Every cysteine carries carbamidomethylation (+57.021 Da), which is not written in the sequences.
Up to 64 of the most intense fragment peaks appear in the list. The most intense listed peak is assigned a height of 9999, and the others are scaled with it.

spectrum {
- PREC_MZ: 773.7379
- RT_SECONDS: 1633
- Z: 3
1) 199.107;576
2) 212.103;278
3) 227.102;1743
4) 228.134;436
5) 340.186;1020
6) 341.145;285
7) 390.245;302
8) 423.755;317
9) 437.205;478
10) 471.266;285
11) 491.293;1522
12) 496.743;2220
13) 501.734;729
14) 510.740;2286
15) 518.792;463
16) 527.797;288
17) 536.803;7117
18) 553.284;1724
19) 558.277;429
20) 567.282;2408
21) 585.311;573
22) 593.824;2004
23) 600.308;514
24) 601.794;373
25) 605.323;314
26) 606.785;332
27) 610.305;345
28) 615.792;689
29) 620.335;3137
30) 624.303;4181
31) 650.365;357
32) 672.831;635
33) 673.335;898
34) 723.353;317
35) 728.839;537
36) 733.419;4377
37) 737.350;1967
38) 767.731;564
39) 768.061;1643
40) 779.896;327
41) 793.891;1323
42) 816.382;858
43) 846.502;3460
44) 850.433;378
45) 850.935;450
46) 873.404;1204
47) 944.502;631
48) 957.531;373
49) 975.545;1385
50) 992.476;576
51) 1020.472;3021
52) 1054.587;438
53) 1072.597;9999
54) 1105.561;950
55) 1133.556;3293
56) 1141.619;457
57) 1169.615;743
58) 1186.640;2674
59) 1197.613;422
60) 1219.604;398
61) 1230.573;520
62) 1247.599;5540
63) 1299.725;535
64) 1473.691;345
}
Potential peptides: {"RKGEESEGFLNPELLETSRK": "very high, 99%"}
Modifications: none | Cleavages seen: 13 of 19 | Source protein: E3 ubiquitin-protein ligase RBBP6 (RBBP6, Q7Z6E9) | Observed mass: 2318.192 Da
Peak identities: 199.107 int PE-CO, 212.103 int NP, 227.102 int PE, 228.134 int LN, 340.186 int PEL, 341.145 int NPE, 390.245 y3, 423.755 y7++, 437.205 b8++, 471.266 b4, 491.293 y4, 501.734 b9-H2O++, 510.740 b9++, 527.797 y9-H2O++, 536.803 y9++, 558.277 b10-H2O++, 567.282 b10++, 585.311 y10-NH3++, 593.824 y10++, 600.308 b5, 615.792 b11-NH3++, 620.335 y5, 624.303 b11++, 650.365 y11++, 672.831 b12++, 673.335 b12++ iso1, 728.839 b13-NH3++, 733.419 y6, 737.350 b13++, 767.731 parent-H2O+++, 768.061 parent-NH3+++, 793.891 b14++, 816.382 b7, 846.502 y7, 850.433 b15++, 850.935 b15++ iso1, 873.404 b8, 957.531 y8-H2O, 975.545 y8, 992.476 a9, 1020.472 b9, 1054.587 y9-H2O, 1072.597 y9, 1105.561 a10, 1133.556 b10, 1169.615 y10-NH3, 1186.640 y10, 1219.604 a11, 1230.573 b11-NH3, 1247.599 b11, 1299.725 y11, 1473.691 b13

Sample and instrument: Species: Homo sapiens. Sample conditions: strain: HEK293T; material: cells. The proteins had been digested by trypsin. The data were collected using HCD fragmentation.